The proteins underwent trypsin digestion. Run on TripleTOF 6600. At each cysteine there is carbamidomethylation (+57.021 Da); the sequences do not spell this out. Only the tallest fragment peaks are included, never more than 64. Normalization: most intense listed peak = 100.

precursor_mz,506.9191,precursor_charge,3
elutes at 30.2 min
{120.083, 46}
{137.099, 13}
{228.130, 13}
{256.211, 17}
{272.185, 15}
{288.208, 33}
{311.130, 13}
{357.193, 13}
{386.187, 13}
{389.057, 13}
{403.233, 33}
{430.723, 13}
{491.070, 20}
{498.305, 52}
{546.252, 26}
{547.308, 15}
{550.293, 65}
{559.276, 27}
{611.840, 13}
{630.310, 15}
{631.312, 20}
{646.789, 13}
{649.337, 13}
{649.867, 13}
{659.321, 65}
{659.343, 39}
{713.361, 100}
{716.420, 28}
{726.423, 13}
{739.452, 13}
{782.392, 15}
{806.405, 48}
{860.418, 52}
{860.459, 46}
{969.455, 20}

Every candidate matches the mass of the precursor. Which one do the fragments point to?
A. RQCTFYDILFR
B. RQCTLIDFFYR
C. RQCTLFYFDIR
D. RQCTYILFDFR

C. Matched b and y ions per candidate: 1 for A, 4 for B, 10 for C and 1 for D.

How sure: 99%
Interpreted peaks: {"120.08": "imm F", "288.21": "y2", "403.23": "y3", "430.72": "y6(2+)", "546.25": "b4", "550.29": "y4", "659.32": "b5", "713.36": "y5", "806.41": "b6", "860.42": "y6", "969.46": "b7"}